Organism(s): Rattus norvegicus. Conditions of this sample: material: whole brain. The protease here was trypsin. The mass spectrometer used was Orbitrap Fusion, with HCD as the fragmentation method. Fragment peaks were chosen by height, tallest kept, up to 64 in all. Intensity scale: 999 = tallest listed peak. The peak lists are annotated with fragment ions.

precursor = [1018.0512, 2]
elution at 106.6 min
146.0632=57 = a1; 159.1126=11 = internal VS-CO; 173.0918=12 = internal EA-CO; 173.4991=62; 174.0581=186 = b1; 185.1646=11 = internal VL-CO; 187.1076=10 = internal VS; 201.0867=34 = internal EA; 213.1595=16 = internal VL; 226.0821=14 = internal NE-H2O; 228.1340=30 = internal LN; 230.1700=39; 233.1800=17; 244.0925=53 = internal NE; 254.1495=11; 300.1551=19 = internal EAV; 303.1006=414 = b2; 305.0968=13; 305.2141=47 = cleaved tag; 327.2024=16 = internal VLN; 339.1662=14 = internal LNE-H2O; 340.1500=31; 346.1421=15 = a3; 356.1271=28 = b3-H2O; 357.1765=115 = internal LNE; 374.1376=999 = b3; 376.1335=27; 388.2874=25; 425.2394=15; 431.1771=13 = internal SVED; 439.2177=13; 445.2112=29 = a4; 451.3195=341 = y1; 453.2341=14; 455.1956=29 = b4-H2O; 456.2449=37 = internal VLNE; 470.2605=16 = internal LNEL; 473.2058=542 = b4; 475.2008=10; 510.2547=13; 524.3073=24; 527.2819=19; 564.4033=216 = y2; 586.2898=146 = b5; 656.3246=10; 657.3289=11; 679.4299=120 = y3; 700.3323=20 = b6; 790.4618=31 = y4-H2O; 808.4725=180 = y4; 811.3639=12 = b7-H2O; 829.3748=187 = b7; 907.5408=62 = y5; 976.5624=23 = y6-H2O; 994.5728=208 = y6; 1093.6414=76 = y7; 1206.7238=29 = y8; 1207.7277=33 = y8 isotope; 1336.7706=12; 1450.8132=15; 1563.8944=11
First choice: [Acetyl]-MEAVLNELVSVEDLK[TMTpro]
Posterior probability: 99%
Modified residues: acetylation on the N-terminus and a TMTpro tag on K15 | Precursor mass error: -0.1 ppm | Matched intensity: 92% | Backbone bonds with an ion: 14 of 14 | Source protein: Mitochondrial fission 1 protein (Fis1, P84817) | Protein positions: 1-15 | Observed mass: 2034.088 Da